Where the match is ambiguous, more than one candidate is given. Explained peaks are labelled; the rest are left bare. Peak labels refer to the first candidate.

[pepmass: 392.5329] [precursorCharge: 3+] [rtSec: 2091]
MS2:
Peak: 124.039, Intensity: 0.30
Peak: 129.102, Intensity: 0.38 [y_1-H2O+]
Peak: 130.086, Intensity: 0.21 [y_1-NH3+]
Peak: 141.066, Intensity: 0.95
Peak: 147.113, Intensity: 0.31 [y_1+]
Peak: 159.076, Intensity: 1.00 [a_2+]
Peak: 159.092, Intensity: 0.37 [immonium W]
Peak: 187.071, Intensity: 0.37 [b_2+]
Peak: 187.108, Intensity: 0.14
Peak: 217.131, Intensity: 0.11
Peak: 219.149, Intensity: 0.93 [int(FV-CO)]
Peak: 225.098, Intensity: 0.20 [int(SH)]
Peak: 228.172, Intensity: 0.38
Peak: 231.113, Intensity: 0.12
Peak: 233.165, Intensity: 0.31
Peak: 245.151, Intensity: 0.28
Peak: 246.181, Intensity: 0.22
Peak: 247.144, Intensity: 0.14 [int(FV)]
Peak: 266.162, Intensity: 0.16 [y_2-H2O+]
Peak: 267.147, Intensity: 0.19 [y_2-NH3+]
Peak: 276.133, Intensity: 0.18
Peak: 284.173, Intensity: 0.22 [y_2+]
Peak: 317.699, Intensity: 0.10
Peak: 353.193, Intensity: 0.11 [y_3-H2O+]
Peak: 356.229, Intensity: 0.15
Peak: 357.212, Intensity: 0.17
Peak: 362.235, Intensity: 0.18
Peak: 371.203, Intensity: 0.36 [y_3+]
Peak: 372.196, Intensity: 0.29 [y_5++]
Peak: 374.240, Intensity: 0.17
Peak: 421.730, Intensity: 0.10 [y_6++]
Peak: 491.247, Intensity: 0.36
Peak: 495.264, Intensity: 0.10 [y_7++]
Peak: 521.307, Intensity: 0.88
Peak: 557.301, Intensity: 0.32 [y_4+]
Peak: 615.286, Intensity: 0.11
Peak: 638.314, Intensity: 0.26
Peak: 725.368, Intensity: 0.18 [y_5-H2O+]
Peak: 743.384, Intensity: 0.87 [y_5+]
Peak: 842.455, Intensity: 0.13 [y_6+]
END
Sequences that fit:
#1 GEFVWK[Carboxymethyl]SHK (75%)
Observed mass: 1174.577 Da

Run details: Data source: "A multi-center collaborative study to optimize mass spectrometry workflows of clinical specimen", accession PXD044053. The origin of the sample is Homo sapiens. The digestion used trypsin. Fragmentation mode: HCD.